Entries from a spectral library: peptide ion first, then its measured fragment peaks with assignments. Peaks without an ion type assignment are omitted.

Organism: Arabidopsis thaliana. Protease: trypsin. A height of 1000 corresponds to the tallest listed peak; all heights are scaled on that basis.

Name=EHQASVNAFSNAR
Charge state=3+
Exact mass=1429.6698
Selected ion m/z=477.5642
  m/z (Th)     I(rel) annotation
--------------------------------
   158.092         62     y1-NH3
   175.118         83         y1
   267.108        103         b2
   277.118         76       b5²⁺
   297.653         57       y5²⁺
   360.198        122         y3
   377.156         60     b3-H2O
   383.677         51       b7²⁺
   395.166         94         b3
   447.230       1000         y4
   466.206         96         b4
   535.225        228     b5-H2O
   553.235        210         b5
   576.289         62     y5-H2O
   594.298        611         y5
   634.294        168     b6-H2O
   652.303        125         b6
   665.334        291         y6
   766.346        169         b7
   779.377        176         y7
   820.362         49     b8-NH3
   837.385        214         b8
Posterior probability: 99%

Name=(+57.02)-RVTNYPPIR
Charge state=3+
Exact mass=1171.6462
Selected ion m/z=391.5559
  m/z (Th)     I(rel) annotation
--------------------------------
   158.092         15     y1-NH3
   175.118        193         y1
   183.149         63  int PI-CO
   186.134         22         a1
   193.131         19       y3²⁺
   211.143         35     int PI
   214.129         22         b1
   241.657        187       y4²⁺
   271.176         24     y2-NH3
   285.203         31         a2
   288.203         32         y2
   308.196         12    int PPI
   313.198         89         b2
   367.245         39     y3-H2O
   368.229         68     y3-NH3
   385.255        701         y3
   396.236         45     b3-H2O
   414.246         98         b3
   464.299         25     y4-H2O
   465.283         71     y4-NH3
   482.308        825         y4
   500.294        174         a4
   510.276         21     b4-H2O
   511.264         34     b4-NH3
   528.289       1000         b4
   645.367         28         y5
   663.356        291         a5
   674.326         64     b5-NH3
   691.351        188         b5
Posterior probability: 90%

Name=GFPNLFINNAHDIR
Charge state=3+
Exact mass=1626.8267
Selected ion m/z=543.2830
  m/z (Th)     I(rel) annotation
--------------------------------
   175.118        224         y1
   177.102        514         a2
   205.096         71         b2
   288.202        455         y2
   325.186        168    int PNL
   403.229         78         y3
   475.254       1000      y12³⁺
   476.752        213       y8²⁺
   540.287        191         y4
   550.284        264       y9²⁺
   606.828        358      y10²⁺
   611.318         74         y5
   663.850        264      y11²⁺
   699.377         78 int PNLFIN
   712.377        277      y12²⁺
   725.370         79         y6
   839.410        335         y7
   952.491        191         y8
  1099.546        143         y9
Posterior probability: 99%